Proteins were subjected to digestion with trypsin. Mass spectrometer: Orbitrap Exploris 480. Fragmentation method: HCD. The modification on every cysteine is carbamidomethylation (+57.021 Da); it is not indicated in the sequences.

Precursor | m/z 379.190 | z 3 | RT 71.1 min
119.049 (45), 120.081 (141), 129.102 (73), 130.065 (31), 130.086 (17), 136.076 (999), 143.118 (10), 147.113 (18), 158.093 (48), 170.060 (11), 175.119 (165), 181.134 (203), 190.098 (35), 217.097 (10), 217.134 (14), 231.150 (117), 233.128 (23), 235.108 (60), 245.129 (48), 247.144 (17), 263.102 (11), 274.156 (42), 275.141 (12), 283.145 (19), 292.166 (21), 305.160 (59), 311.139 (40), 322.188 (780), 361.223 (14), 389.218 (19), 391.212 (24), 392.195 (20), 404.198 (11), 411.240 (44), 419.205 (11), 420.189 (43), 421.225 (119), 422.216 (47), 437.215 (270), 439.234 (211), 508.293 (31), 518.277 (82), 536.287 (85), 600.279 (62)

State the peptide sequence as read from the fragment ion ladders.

Precursor m/z = 379.190, charge = 3+, neutral mass = 1134.548 Da.

y series, C-terminal residue first, counted from water plus a proton (19.018):
y1 175.119: +156.101 = R
y2 322.188: +147.069 = F
y3 437.215: +115.027 = a gap consistent with D
y4 600.279: +163.064 = Y
Final y -> MH+: 535.28 = a gap of unknown composition

The b ladder begins at 1.007 (a proton) and is read from the N-terminus:
b2 292.166: +291.159 = a gap (could be K + Y, in either order)
b3 439.234: +147.068 = F
b4 536.287: +97.053 = P

Combined: [291.159 Da]FPY[115.027 Da]FR. These steps give only the mass of each gap.

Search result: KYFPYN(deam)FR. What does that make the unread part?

291.159 Da is KY, whose residues add up to 291.158.
115.027 Da is N(deam), whose residues add up to 115.027.
Whole peptide: calculated 1134.550 Da, measured 1134.548.

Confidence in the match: firm, 99%
Fragment matches: y1+ at 175.119, y2+ at 322.188, y3+ at 437.215, y4+ at 600.279, b2+ at 292.166, b3+ at 439.234, b4+ at 536.287, y1-NH3+ at 158.093, y2-NH3+ at 305.160, y3-H2O+ at 419.205, y3-NH3+ at 420.189, b2-H2O+ at 274.156, b2-NH3+ at 275.141, b3-H2O+ at 421.225, b4-H2O+ at 518.277, a3+ at 411.240, a4+ at 508.293, int FP-CO at 217.134, int N(deam)F-CO at 235.108, int FP at 245.129, int N(deam)F at 263.102, int YF-CO at 283.145, int YF at 311.139, imm. F at 120.081, imm. Y at 136.076